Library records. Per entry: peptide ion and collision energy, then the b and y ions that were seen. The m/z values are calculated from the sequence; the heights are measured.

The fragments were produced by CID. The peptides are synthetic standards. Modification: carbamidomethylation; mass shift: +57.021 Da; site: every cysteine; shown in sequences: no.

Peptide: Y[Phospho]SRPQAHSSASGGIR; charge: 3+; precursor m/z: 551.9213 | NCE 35
• (175.1190 0.050) (y1)
• (288.2030 0.010) (y2)
• (324.1772 0.010) (y7(2+))
• (331.0690 0.030) (b2)
• (345.2245 0.020) (y3)
• (392.1629 0.020) (b6(2+))
• (402.2459 0.130) (y4)
• (436.2227 0.240) (y9(2+))
• (460.6924 0.780) (b7(2+))
• (471.7412 0.060) (y10(2+))
• (487.1701 0.150) (b3)
• (489.2780 0.330) (y5)
• (504.2084 0.530) (b8(2+))
• (535.7705 0.110) (y11(2+))
• (560.3151 0.260) (y6)
• (583.2429 0.060) (b10(2+))
• (584.2228 0.180) (b4)
• (626.7590 0.010) (b11(2+))
• (647.3471 0.550) (y7)
• (655.2697 0.020) (b12(2+))
• (662.3475 0.010) (y13(2+))
• (683.7804 0.110) (b13(2+))
• (705.8635 0.010) (y14(2+))
• (712.2814 0.120) (b5)
• (734.3792 1.000) (y8)
• (740.3224 0.120) (b14(2+))
• (783.3185 0.480) (b6)
• (871.4380 0.030) (y9)
• (920.3774 0.050) (b7)

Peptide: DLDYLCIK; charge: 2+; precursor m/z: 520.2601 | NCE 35
• (229.1183 0.230) (b2)
• (260.1969 0.020) (y2)
• (344.1452 0.180) (b3)
• (406.2046 0.020) (y6(2+))
• (420.2275 0.170) (y3)
• (462.7466 0.020) (y7(2+))
• (507.2086 0.120) (b4)
• (533.3116 0.250) (y4)
• (620.2926 0.100) (b5)
• (696.3749 0.270) (y5)
• (780.3232 0.030) (b6)
• (811.4019 1.000) (y6)
• (893.4073 0.080) (b7)

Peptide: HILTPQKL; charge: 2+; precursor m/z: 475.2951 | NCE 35
• (233.1446 0.010) (b4(2+))
• (243.1577 0.040) (y4(2+))
• (251.1503 0.640) (b2)
• (260.1969 0.200) (y2)
• (364.2343 0.090) (b3)
• (388.2554 0.010) (y3)
• (406.7657 0.020) (y7(2+))
• (409.7478 0.140) (b7(2+))
• (465.2820 0.330) (b4)
• (485.3082 0.200) (y4)
• (562.3348 0.010) (b5)
• (586.3559 0.160) (y5)
• (690.3933 0.820) (b6)
• (699.4399 1.000) (y6)
• (812.5240 0.160) (y7)
• (818.4883 0.080) (b7)

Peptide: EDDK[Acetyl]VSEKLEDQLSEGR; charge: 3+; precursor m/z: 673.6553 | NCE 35
• (224.6112 0.010) (y4(2+))
• (232.1404 0.140) (y2)
• (245.0768 0.070) (b2)
• (315.1425 0.010) (b5(2+))
• (345.1825 0.040) (y6(2+))
• (358.6585 0.030) (b6(2+))
• (360.1038 0.030) (b3)
• (361.1830 0.160) (y3)
• (402.6960 0.060) (y7(2+))
• (423.1798 0.030) (b7(2+))
• (448.2150 1.000) (y4)
• (467.2173 0.040) (y8(2+))
• (487.2273 0.060) (b8(2+))
• (523.7593 0.050) (y9(2+))
• (530.2093 0.090) (b4)
• (543.7693 0.220) (b9(2+))
• (561.2991 0.420) (y5)
• (587.8068 0.200) (y10(2+))
• (608.2906 0.230) (b10(2+))
• (629.2777 0.160) (b5)
• (652.3281 0.310) (y11(2+))
• (665.8041 0.270) (b11(2+))
• (689.3577 0.160) (y6)
• (695.8441 0.770) (y12(2+))
• (716.3098 0.040) (b6)
• (729.8334 0.150) (b12(2+))
• (745.3783 0.330) (y13(2+))
• (786.3754 0.360) (b13(2+))
• (804.3846 0.270) (y7)
• (829.8914 0.070) (b14(2+))
• (830.4310 0.210) (y14(2+))
• (845.3523 0.030) (b7)
• (887.9445 0.060) (y15(2+))
• (894.4127 0.080) (b15(2+))
• (922.9235 0.020) (b16(2+))
• (933.4272 0.140) (y8)
• (945.4580 0.060) (y16(2+))
• (973.4473 0.040) (b8)
• (1046.5112 0.040) (y9)
• (1086.5314 0.040) (b9)
• (1174.6062 0.020) (y10)
• (1215.5740 0.020) (b10)

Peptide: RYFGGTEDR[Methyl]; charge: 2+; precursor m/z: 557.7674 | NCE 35
• (189.1346 0.420) (y1)
• (304.1616 0.590) (y2)
• (320.1717 0.030) (b2)
• (467.2401 0.050) (b3)
• (524.2616 0.050) (b4)
• (534.2518 0.040) (y4)
• (581.2831 0.040) (b5)
• (591.2733 0.030) (y5)
• (648.2947 0.060) (y6)
• (682.3307 0.060) (b6)
• (795.3632 0.160) (y7)
• (811.3734 0.890) (b7)
• (926.4003 1.000) (b8)
• (958.4265 0.240) (y8)

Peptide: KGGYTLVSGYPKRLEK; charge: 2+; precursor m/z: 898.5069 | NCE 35
• (406.2085 0.010) (b4)
• (545.3406 0.030) (y4)
• (620.3402 0.030) (b6)
• (645.3824 0.020) (y11(2+))
• (673.4355 0.010) (y5)
• (695.9062 0.020) (y12(2+))
• (704.3908 0.030) (b13(2+))
• (719.4086 0.090) (b7)
• (760.9328 0.070) (b14(2+))
• (770.4883 0.210) (y6)
• (777.4379 0.020) (y13(2+))
• (806.4407 0.100) (b8)
• (825.4541 0.430) (b15(2+))
• (834.4594 1.000) (y15(2+))
• (863.4622 0.030) (b9)
• (933.5516 0.040) (y7)
• (990.5731 0.120) (y8)
• (1026.5255 0.100) (b10)
• (1077.6051 0.250) (y9)
• (1176.6736 0.130) (y10)
• (1251.6732 0.020) (b12)
• (1289.7576 0.050) (y11)
• (1390.8053 0.050) (y12)
• (1407.7743 0.020) (b13)
• (1649.9010 0.010) (b15)
• (1667.9115 0.010) (y15)

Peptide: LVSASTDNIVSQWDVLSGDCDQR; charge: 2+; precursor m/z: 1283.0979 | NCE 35
• (418.2045 0.010) (y3)
• (458.2609 0.020) (b5)
• (559.3086 0.030) (b6)
• (578.2351 0.150) (y4)
• (674.3356 0.030) (b7)
• (693.2621 0.080) (y5)
• (739.8201 0.020) (y12(2+))
• (750.2835 0.320) (y6)
• (783.3361 0.020) (y13(2+))
• (788.3785 0.090) (b8)
• (837.3156 1.000) (y7)
• (889.4124 0.020) (y15(2+))
• (901.4625 0.200) (b9)
• (946.4338 0.020) (y16(2+))
• (950.3996 0.930) (y8)
• (1000.5309 0.250) (b10)
• (1003.9473 0.030) (y17(2+))
• (1049.4680 0.330) (y9)
• (1054.4711 0.040) (y18(2+))
• (1087.5630 0.060) (b11)
• (1097.9871 0.050) (y19(2+))
• (1133.5056 0.050) (y20(2+))
• (1164.4950 0.510) (y10)
• (1177.0217 0.120) (y21(2+))
• (1215.6216 0.130) (b12)
• (1226.5559 0.050) (y22(2+))
• (1350.5743 0.540) (y11)
• (1401.7009 0.150) (b13)
• (1478.6328 0.130) (y12)
• (1516.7278 0.130) (b14)
• (1565.6649 0.990) (y13)
• (1615.7963 0.160) (b15)
• (1664.7333 0.400) (y14)
• (1728.8802 0.220) (b16)
• (1777.8174 0.070) (y15)
• (1815.9124 0.080) (b17)
• (1872.9338 0.020) (b18)
• (1891.8604 0.070) (y16)
• (1987.9607 0.060) (b19)

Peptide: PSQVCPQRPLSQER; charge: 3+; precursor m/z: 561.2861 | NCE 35
• (175.1190 0.020) (y1)
• (185.0921 0.040) (b2)
• (313.1506 0.090) (b3)
• (365.1981 0.010) (y6(2+))
• (412.2191 0.070) (b4)
• (432.2201 0.010) (y3)
• (443.2487 0.050) (y7(2+))
• (477.2347 0.080) (b8(2+))
• (507.2780 0.020) (y8(2+))
• (519.2521 0.020) (y4)
• (525.7611 0.030) (b9(2+))
• (555.8044 0.280) (y9(2+))
• (572.2497 0.030) (b5)
• (635.8197 0.720) (y10(2+))
• (685.3539 0.780) (y11(2+))
• (729.3890 0.080) (y6)
• (749.3832 0.950) (y12(2+))
• (754.3698 0.050) (b13(2+))
• (792.8992 1.000) (y13(2+))

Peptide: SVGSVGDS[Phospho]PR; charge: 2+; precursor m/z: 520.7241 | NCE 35
• (175.1190 0.020) (y1)
• (187.1077 0.210) (b2)
• (244.1292 0.050) (b3)
• (272.1717 0.160) (y2)
• (331.1612 0.110) (b4)
• (355.6471 0.050) (y6(2+))
• (427.6738 0.260) (y8(2+))
• (430.2296 0.210) (b5)
• (439.1701 0.070) (y3)
• (477.2080 0.040) (y9(2+))
• (487.2511 0.050) (b6)
• (554.1970 0.120) (y4)
• (602.2780 0.040) (b7)
• (611.2185 0.980) (y5)
• (710.2869 0.300) (y6)
• (769.2764 0.040) (b8)
• (797.3189 0.080) (y7)
• (854.3404 1.000) (y8)

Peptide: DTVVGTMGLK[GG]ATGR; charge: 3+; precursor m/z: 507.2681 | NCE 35
• (175.1190 0.020) (y1)
• (202.6162 0.010) (y4(2+))
• (217.0819 0.080) (b2)
• (232.1404 0.020) (y2)
• (316.1503 0.100) (b3)
• (323.6852 0.110) (y5(2+))
• (333.1881 0.040) (y3)
• (380.2272 0.030) (y6(2+))
• (404.2252 0.090) (y4)
• (408.7379 0.070) (y7(2+))
• (415.2187 0.110) (b4)
• (472.2402 0.030) (b5)
• (474.2582 0.040) (y8(2+))
• (524.7820 0.050) (y9(2+))
• (553.2928 0.750) (y10(2+))
• (558.7896 0.080) (b10(2+))
• (573.2878 0.070) (b6)
• (594.3081 0.190) (b11(2+))
• (602.8270 1.000) (y11(2+))
• (644.8319 0.020) (b12(2+))
• (646.3631 0.070) (y5)
• (652.3612 0.430) (y12(2+))
• (673.3427 0.030) (b13(2+))
• (702.8850 0.040) (y13(2+))
• (704.3284 0.020) (b7)
• (761.3498 0.010) (b8)
• (816.4686 0.010) (y7)
• (874.4339 0.030) (b9)

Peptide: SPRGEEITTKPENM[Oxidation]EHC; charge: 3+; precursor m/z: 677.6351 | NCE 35
• (316.1074 0.030) (y2)
• (435.7194 0.020) (b8(2+))
• (445.1500 0.010) (y3)
• (466.6655 0.110) (y7(2+))
• (527.2573 0.030) (b5)
• (530.7130 0.050) (y8(2+))
• (550.2908 0.030) (b10(2+))
• (581.2368 0.060) (y9(2+))
• (592.1854 0.020) (y4)
• (598.8171 0.040) (b11(2+))
• (631.7606 0.050) (y10(2+))
• (656.2998 1.000) (b6)
• (663.3384 0.060) (b12(2+))
• (688.3027 0.060) (y11(2+))
• (706.2283 0.060) (y5)
• (752.8240 0.030) (y12(2+))
• (769.3839 0.130) (b7)
• (793.8776 0.020) (b14(2+))
• (817.3453 0.010) (y13(2+))
• (835.2709 0.030) (y6)
• (845.8560 0.020) (y14(2+))
• (858.3989 0.130) (b15(2+))
• (870.4316 0.160) (b8)
• (926.9283 0.240) (b16(2+))
• (932.3237 0.570) (y7)
• (971.4792 0.210) (b9)
• (972.4329 0.110) (y16(2+))
• (1060.4187 0.020) (y8)
• (1099.5742 0.070) (b10)
• (1161.4663 0.020) (y9)

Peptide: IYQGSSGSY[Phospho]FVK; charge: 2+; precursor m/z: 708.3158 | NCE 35
• (246.1812 0.010) (y2)
• (277.1547 0.130) (b2)
• (393.2496 0.070) (y3)
• (405.2133 0.220) (b3)
• (434.1860 0.030) (y7(2+))
• (462.2347 0.090) (b4)
• (477.7021 0.010) (y8(2+))
• (506.2128 0.010) (y9(2+))
• (549.2667 0.070) (b5)
• (570.2421 1.000) (y10(2+))
• (636.2988 0.110) (b6)
• (651.7737 0.310) (y11(2+))
• (693.3203 0.020) (b7)
• (723.3113 0.090) (y5)
• (780.3328 0.420) (y6)
• (867.3648 0.410) (y7)
• (954.3969 0.250) (y8)
• (1011.4183 0.990) (y9)
• (1023.3819 0.050) (b9)
• (1139.4769 0.050) (y10)
• (1170.4503 0.040) (b10)
• (1269.5188 0.180) (b11)
• (1302.5402 0.010) (y11)